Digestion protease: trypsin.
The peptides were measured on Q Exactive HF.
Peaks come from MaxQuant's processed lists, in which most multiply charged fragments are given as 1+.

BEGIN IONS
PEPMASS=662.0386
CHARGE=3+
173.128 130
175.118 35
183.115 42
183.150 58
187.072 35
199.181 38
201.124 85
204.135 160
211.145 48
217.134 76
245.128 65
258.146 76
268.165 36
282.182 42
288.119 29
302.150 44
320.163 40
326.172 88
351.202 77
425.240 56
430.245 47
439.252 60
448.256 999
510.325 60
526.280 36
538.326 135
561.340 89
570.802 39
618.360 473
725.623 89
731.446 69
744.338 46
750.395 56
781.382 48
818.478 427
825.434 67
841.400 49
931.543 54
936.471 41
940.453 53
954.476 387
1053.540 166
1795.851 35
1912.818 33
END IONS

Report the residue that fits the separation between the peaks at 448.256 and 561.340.
A gap of 113.084 fits leucine or isoleucine (L/I), residue mass 113.084.

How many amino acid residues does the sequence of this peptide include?
19 residues long.

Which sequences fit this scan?
LPIDVTEGEVISLGLPFGK (99%)

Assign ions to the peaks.
  204.135 y2+
  351.202 y3+
  448.256 y4+
  561.340 y5+
  618.360 y6+
  731.446 y7+
  818.478 y8+
  211.145 b2+
  439.252 b4+
  538.326 b5+
  825.434 b8+
  954.476 b9+
  1053.540 b10+
  430.245 y4-H2O+
  750.395 b7-H2O+
  936.471 b9-H2O+
  183.150 a2+
  510.325 a5+
  173.128 internal VT-CO
  187.072 internal EG
  201.124 internal VT
  217.134 internal PF-CO
  245.128 internal PF
  258.146 internal SLG
  268.165 internal GLP
  288.119 internal TEG
  302.150 internal PFG
  326.172 internal PID
  425.240 internal PIDV